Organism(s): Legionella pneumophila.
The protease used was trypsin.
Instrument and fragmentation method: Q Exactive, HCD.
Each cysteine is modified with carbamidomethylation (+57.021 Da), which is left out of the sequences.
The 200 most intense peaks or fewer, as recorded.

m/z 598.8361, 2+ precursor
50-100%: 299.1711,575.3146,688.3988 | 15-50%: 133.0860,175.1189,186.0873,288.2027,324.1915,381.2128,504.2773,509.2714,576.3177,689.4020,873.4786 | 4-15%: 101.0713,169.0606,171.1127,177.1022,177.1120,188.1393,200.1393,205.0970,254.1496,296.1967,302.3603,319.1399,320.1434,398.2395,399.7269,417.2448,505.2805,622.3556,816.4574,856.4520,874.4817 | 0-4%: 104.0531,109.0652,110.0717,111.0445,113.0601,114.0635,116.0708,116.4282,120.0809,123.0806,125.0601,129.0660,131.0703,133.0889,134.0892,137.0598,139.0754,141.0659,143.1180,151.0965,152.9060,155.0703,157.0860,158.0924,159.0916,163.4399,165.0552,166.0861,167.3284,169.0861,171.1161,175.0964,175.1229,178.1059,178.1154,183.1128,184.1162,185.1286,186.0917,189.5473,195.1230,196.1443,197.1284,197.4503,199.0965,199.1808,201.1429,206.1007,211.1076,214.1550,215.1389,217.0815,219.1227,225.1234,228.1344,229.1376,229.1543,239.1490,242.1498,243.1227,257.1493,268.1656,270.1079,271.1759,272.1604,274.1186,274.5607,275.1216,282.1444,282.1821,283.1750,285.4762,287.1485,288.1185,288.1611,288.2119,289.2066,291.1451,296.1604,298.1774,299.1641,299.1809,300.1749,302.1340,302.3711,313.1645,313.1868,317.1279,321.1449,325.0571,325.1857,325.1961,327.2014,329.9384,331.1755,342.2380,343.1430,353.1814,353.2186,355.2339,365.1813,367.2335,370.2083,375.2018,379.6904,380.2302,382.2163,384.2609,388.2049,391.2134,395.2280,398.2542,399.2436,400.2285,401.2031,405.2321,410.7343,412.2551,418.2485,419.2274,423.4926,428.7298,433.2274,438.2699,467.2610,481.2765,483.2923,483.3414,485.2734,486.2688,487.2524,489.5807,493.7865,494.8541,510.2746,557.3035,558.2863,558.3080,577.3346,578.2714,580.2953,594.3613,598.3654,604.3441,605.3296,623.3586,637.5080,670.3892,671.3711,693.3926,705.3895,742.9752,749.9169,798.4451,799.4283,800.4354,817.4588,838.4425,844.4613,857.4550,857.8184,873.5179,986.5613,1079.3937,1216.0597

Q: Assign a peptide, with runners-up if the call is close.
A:
1. [Gln->pyro-Glu]-QVLGQIASEIR (near certain, 99%)

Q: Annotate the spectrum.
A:
* 575.3146 = y5
* 688.3988 = y6
* 299.1711 = internal-LGQ
* 504.2773 = y4
* 324.1915 = b3
* 873.4786 = y8
* 288.2027 = y2
* 186.0873 = internal-GQ
* 576.3177 = y5 iso1
* 381.2128 = b4
* 509.2714 = b5
* 689.4020 = y6 iso1
* 175.1189 = y1
* 398.2395 = internal-VLGQ
* 816.4574 = y7
* 856.4520 = y8-NH3
* 171.1127 = internal-LG
* 622.3556 = b6
* 874.4817 = y8 iso1
* 101.0713 = immonium Q
* 296.1967 = a3
* 254.1496 = internal-IAS-H2O
* 417.2448 = y3
* 399.7269 = y7-H2O^2
* 505.2805 = y4 iso1
* 300.1749 = internal-LGQ iso1
* 183.1128 = a2
* 271.1759 = y2-NH3
* 510.2746 = b5 iso1
* 557.3035 = y5-H2O
* 817.4588 = y7 iso1
* 325.1961 = b3 iso1
* 857.4550 = y8-NH3 iso1
* 799.4283 = y7-NH3
* 214.1550 = internal-QI-CO
* 623.3586 = b6 iso1
* 158.0924 = y1-NH3
* 382.2163 = b4 iso1
* 289.2066 = y2 iso1
* 143.1180 = internal-LG-CO
* 242.1498 = internal-QI
* 412.2551 = internal-LGQI
* 670.3892 = y6-H2O
* 211.1076 = b2
* 401.2031 = internal-IASE
* 400.2285 = y7-H2O^2 iso1
* 353.2186 = a4
* 428.7298 = y8-NH3^2
* 986.5613 = y9
* 370.2083 = internal-GQIA
* 487.2524 = y4-NH3
* 185.1286 = internal-IA
* 184.1162 = a2 iso1
* 399.2436 = internal-VLGQ iso1
* 486.2688 = y4-H2O
* 288.1185 = internal-ASE
* 558.2863 = y5-NH3
* 693.3926 = b7
* 594.3613 = a6
* 481.2765 = a5
* 800.4354 = y7-NH3 iso1
* 798.4451 = y7-H2O
* 217.0815 = internal-SE
* 671.3711 = y6-NH3
* 485.2734 = y9-NH3^2
* 558.3080 = y5-H2O iso1
* 270.1079 = internal-ASE-H2O
* 288.1611 = y5^2
* 604.3441 = b6-H2O
* 418.2485 = y3 iso1
* 493.7865 = y9^2
* 313.1868 = internal-QIA
* 272.1604 = internal-IAS
* 605.3296 = b6-NH3

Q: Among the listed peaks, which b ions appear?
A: b2, b3, b4, b5, b6 and b7.